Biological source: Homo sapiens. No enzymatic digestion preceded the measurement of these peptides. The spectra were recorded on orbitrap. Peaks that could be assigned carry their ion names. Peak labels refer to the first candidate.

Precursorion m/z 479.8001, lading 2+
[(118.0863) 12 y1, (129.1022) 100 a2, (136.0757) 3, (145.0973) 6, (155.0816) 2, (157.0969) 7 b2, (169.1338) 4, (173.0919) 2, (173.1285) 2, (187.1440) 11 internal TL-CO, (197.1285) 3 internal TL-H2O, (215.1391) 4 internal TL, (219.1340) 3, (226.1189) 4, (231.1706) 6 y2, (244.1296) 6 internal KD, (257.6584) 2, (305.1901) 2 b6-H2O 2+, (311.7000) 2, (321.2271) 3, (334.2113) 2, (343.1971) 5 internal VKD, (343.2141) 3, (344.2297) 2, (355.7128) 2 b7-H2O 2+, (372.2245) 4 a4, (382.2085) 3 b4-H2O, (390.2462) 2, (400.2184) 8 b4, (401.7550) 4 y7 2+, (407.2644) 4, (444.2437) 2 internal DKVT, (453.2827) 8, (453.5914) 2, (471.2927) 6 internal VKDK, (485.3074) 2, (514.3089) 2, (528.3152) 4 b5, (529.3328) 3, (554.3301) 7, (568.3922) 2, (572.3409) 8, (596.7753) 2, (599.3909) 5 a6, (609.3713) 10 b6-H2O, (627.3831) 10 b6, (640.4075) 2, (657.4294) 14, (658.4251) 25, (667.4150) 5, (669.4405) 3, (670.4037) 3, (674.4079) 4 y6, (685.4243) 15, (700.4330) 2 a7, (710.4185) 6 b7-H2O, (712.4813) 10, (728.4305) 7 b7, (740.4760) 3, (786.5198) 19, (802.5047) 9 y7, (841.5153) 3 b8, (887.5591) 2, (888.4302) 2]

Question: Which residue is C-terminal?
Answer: Valine, i.e. V.

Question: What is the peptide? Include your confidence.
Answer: GVKDKVTLV, 0.99